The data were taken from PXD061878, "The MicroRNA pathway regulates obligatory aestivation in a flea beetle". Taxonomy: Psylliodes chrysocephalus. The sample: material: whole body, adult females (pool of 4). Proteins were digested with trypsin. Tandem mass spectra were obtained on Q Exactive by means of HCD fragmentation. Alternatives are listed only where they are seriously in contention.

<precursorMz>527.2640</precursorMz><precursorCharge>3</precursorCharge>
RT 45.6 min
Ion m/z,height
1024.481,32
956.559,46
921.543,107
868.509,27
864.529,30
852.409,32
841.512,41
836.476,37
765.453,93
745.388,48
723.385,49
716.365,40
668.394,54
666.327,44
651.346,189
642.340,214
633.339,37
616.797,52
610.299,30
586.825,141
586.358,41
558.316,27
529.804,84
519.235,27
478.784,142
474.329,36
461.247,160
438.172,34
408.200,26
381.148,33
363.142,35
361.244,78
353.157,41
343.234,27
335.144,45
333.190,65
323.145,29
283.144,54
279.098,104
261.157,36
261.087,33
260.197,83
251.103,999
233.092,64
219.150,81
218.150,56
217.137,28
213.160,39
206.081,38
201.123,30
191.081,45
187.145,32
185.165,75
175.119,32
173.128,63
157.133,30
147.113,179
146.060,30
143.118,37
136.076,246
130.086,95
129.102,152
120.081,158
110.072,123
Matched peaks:
- y1, 147.11
- y2, 260.20
- y3, 361.24
- y4, 474.33
- y7, 765.45
- y9, 921.54
- y10++, 529.80
- y11++, 558.32
- y12++, 586.83
- y13++, 651.35
- b2, 279.10
- y1-H2O, 129.10
- y1-NH3, 130.09
- y3-H2O, 343.23
- y13-H2O++, 642.34
- b2-H2O, 261.09
- a2, 251.10
- imm. H, 110.07
- imm. F, 120.08
- imm. Y, 136.08
Proposed sequence: DYEGGHGVGSFLTLK [confident, 99%]
Error: +1.5 ppm; Explained intensity: 61%; Bond coverage: 10 of 14; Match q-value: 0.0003; Source protein: NIF3-like protein 1 (PSYICH_LOCUS12375, A0A9P0GGH0); Species: Psylliodes chrysocephalus; Residues whose order the peaks leave open: D1-Y2, G7-V8, G9-F11